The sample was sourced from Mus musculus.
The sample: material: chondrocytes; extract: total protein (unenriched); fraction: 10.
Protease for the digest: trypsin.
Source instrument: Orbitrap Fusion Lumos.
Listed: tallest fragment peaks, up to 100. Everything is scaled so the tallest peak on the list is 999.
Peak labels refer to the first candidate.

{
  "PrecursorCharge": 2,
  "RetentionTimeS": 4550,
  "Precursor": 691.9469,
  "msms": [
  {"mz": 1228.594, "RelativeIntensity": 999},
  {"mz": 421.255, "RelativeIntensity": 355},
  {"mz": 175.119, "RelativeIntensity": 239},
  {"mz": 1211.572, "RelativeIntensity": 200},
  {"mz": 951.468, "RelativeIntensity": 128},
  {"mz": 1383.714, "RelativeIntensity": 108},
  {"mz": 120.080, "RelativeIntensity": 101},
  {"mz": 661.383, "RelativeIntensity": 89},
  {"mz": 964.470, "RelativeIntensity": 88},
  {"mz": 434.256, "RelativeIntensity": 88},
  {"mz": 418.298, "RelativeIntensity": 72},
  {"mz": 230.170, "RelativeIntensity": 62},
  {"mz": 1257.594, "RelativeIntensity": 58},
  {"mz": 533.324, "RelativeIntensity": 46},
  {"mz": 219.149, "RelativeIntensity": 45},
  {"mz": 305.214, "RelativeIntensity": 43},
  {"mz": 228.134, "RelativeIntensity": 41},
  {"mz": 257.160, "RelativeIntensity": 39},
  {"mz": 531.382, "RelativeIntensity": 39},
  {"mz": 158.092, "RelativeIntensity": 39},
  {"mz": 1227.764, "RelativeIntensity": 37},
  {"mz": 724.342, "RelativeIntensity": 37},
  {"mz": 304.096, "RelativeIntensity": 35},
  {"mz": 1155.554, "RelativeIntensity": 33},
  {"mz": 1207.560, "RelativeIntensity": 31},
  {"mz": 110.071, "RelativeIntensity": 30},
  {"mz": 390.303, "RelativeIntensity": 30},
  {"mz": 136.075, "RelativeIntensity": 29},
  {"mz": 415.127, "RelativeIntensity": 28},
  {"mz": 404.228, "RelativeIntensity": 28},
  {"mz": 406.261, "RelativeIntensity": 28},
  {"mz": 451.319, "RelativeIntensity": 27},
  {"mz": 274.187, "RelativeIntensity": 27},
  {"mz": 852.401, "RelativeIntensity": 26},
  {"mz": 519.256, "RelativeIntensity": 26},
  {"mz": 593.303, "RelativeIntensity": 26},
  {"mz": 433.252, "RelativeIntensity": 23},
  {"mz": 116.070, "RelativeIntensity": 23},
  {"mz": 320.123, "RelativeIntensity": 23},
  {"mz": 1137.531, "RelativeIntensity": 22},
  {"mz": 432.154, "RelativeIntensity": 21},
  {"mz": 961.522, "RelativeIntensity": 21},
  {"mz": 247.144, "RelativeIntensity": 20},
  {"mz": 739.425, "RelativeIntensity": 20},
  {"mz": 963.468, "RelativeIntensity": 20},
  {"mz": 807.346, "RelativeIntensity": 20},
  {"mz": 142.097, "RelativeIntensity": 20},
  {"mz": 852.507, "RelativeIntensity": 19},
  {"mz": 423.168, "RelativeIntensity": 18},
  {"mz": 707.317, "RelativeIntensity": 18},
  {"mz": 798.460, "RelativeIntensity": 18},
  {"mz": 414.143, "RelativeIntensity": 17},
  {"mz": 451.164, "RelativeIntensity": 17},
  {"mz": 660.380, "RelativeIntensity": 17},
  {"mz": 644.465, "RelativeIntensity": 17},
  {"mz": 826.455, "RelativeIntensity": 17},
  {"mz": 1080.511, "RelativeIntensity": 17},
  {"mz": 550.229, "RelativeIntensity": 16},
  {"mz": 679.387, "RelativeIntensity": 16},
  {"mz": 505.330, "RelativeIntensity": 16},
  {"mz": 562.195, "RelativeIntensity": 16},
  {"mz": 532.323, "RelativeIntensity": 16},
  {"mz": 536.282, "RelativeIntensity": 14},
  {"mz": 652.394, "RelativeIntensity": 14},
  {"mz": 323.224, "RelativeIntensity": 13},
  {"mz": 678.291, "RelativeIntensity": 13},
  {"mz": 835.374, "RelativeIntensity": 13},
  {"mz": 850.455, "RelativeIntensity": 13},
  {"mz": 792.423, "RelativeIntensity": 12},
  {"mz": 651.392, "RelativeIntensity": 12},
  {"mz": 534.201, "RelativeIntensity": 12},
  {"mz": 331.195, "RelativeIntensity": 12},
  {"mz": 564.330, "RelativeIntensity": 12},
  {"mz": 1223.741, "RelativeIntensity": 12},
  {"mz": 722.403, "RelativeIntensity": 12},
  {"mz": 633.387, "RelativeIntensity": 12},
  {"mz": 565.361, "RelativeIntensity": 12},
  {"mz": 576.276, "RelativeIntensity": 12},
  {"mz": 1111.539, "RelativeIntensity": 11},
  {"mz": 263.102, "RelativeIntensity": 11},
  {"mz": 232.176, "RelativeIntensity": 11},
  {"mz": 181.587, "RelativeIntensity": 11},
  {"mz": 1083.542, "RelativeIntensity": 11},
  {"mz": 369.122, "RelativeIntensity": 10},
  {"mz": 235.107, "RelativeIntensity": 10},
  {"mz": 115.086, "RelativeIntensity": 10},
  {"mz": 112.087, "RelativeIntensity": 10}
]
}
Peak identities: 451.319 y_1 | 565.361 y_2 | 652.394 y_3 | 739.425 y_4 | 852.507 y_5 | 418.298 b_1 | 531.382 b_2 | 644.465 b_3 | 722.403 y_4-NH3 | 390.303 a_1 | 305.214 whole tag
Candidate peptides:
1. (tmtpro)-LIISSNK(tmtpro) (probable, 85%)
2. (tmtpro)-LILSSNK(tmtpro) (unlikely, 5%)
These differ only by I and L, which have the same mass.
Calculated mass: 1381.8790 Da | Bonds covered: 6 of 6
Probably mixed in: (tmtpro)-EVQMGDFVR (2+), giving 175.119 y_1 | 274.187 y_2 | 421.255 y_3 | 533.324 b_2 | 536.282 y_4 | 593.303 y_5 | 661.383 b_3 | 724.342 y_6 | 792.423 b_4 | 852.401 y_7 | 951.468 y_8 | 964.470 b_6 | 1111.539 b_7